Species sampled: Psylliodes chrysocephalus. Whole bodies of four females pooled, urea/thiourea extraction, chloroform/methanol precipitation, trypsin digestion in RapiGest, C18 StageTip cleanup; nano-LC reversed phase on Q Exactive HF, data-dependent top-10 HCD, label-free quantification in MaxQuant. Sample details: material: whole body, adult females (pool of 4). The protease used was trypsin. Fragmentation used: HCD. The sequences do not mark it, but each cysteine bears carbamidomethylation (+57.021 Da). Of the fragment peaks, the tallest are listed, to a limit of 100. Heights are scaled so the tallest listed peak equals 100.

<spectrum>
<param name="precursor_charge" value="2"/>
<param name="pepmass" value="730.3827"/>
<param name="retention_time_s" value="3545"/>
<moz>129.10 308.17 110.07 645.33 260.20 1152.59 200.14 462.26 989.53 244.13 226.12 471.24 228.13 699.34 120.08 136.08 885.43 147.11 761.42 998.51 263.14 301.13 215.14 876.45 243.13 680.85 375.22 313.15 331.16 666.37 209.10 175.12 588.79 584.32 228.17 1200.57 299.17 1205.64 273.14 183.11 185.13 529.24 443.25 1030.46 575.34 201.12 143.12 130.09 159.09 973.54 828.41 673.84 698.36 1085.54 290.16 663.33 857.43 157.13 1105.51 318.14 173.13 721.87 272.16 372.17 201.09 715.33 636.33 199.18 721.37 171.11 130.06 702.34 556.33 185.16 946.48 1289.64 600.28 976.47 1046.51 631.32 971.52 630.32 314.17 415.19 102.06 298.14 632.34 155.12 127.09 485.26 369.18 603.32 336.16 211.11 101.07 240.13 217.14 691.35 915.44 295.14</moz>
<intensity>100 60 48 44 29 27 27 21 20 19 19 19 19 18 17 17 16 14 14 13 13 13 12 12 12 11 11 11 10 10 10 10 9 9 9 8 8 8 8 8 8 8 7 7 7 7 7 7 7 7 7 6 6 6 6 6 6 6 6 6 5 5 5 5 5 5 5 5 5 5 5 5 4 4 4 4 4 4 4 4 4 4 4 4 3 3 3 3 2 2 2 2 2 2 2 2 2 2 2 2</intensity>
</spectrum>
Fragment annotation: 308.17 [b3], 110.07 [immonium H], 645.33 [y10++], 260.20 [y2], 1152.59 [y9], 462.26 [y4], 989.53 [y8], 244.13 [int(DK)], 471.24 [b4], 699.34 [b6], 136.08 [immonium Y], 885.43 [b7], 761.42 [y6], 998.51 [b8], 301.13 [int(HY)], 876.45 [y7], 680.85 [y11++], 375.22 [y3], 313.15 [int(SDK-H2O)], 331.16 [int(SDK)], 209.10 [int(AH)], 584.32 [b5], 1200.57 [b10], 273.14 [int(HY-CO)], 183.11 [int(LS-H2O)], 529.24 [int(HYLD)], 575.34 [y5], 201.12 [int(LS)], 143.12 [a2], 159.09 [immonium W], 1085.54 [b9], 290.16 [b3-H2O], 857.43 [a7], 173.13 [int(LS-CO)], 721.87 [precursor-NH3++], 372.17 [int(AHY)], 636.33 [y10-H2O++], 721.37 [precursor-H2O++], 171.11 [b2], 556.33 [a5], 971.52 [y8-H2O]
Putative peptide: VAHYLDWLSDKI
Reliability: 95%
Monoisotopic mass: 1458.7507 Da
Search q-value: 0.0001
Precursor neutral mass: 1458.751 Da
Order taken from the database: K11-I12